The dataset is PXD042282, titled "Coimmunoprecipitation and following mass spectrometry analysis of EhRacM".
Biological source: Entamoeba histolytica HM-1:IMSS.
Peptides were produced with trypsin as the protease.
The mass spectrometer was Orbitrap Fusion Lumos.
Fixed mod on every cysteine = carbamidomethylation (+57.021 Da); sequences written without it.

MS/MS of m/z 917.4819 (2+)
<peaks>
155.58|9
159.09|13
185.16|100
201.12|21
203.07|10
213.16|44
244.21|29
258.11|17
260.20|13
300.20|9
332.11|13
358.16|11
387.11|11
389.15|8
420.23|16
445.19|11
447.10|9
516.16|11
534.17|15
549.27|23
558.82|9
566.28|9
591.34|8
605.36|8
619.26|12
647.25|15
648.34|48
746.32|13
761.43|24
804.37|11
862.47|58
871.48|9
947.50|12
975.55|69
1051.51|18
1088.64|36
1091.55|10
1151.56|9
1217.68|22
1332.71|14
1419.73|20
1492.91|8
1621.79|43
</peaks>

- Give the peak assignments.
  260.20 -> y2 +LK | 420.23 -> y3 +C | 549.27 -> y4 +E | 648.34 -> y5 +V | 761.43 -> y6 +I | 862.47 -> y7 +T | 975.55 -> y8 +I | 1088.64 -> y9 +I | 1217.68 -> y10 +E | 1332.71 -> y11 +D | 1419.73 -> y12 +S | 1621.79 -> y14 +SD | 213.16 -> b2 +LV | 746.32 -> b7 | 185.16 -> a2 | 203.07 -> internal-SD | 332.11 -> internal-SDE | 358.16 -> internal-DEI | 445.19 -> internal-SDEI

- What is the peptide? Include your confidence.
  - LVSDSDEIITIVECLK, probability 0.99

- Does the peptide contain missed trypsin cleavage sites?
  No, none.

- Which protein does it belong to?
  Ubiquitin carboxyl-terminal hydrolase, putative (EHI_200820, C4M3Y7), residues 937 to 952.